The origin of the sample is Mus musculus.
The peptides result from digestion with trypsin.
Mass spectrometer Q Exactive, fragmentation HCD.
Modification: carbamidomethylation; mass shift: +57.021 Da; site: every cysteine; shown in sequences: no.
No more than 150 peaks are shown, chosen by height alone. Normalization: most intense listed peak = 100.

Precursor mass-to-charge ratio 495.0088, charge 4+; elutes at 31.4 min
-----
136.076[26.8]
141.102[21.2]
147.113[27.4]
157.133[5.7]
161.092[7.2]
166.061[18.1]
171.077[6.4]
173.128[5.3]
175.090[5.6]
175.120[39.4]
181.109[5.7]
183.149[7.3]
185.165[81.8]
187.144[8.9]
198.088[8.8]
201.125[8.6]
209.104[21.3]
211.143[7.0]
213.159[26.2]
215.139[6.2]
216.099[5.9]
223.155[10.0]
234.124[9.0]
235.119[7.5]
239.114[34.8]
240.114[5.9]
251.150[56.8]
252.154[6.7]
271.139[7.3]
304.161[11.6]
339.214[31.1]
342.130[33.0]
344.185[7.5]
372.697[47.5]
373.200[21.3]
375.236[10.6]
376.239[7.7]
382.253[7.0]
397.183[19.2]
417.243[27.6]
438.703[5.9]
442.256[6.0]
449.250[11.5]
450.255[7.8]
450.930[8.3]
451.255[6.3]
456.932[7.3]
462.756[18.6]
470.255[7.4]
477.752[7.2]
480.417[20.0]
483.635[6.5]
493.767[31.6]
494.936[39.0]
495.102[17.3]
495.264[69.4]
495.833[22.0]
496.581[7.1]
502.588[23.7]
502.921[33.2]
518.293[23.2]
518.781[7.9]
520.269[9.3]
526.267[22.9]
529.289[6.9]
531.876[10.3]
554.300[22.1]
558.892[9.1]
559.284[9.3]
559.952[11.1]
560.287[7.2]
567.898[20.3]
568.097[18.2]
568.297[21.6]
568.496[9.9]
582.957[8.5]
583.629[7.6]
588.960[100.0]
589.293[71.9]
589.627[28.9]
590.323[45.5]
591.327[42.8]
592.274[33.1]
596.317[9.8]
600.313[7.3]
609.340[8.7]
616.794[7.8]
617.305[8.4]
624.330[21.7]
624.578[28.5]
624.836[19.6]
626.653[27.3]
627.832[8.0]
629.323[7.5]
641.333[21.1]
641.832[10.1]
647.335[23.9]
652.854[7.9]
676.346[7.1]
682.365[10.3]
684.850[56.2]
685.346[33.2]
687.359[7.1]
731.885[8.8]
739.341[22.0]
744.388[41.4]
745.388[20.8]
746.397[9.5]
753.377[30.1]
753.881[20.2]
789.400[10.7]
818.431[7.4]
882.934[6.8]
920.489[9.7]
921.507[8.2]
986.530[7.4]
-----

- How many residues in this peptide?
  It has 16 residues.

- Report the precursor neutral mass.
  Neutral mass = 4 × (m/z − 1.00728) = 1976.006 Da.

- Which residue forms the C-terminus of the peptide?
  Arginine, i.e. R.

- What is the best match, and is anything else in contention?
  {"VISTAHSLEDK[GG]QHLER": "99%"}

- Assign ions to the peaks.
  175.120 (y(1) +R); 304.161 (y(2) +E); 417.243 (y(3) +L); 554.300 (y(4) +H); 682.365 (y(5) +Q); 462.756 (y(6)(2+) +K[GG]); 520.269 (y(7)(2+) +D); 641.333 (y(9)(2+) +LE); 684.850 (y(10)(2+) +S); 753.377 (y(11)(2+) +H); 502.588 (y(11)(3+)); 526.267 (y(12)(3+) +A); 559.952 (y(13)(3+) +T); 882.934 (y(14)(2+) +S); 588.960 (y(14)(3+)); 626.653 (y(15)(3+) +I); 213.159 (b(2) +VI); 609.340 (b(6)); 676.346 (y(10)-NH3(2+)); 920.489 (b(9)-H2O); 185.165 (a(2)); 397.183 (internal STAH); 502.921 (y(11)(3+) iso1); 560.287 (y(13)(3+) iso1); 589.293 (y(14)(3+) iso1); 589.627 (y(14)(3+) iso2); 641.832 (y(9)(2+) iso1); 685.346 (y(10)(2+) iso1); 753.881 (y(11)(2+) iso1)

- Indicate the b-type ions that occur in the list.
  b2 and b6.

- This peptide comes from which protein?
  Quinone oxidoreductase-like protein 1 (Cryzl1, Q921W4), residues 172 to 187.

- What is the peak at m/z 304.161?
  m/z 304.161 is due to y(2), that is, the last 2 residues (ER), charge 1+.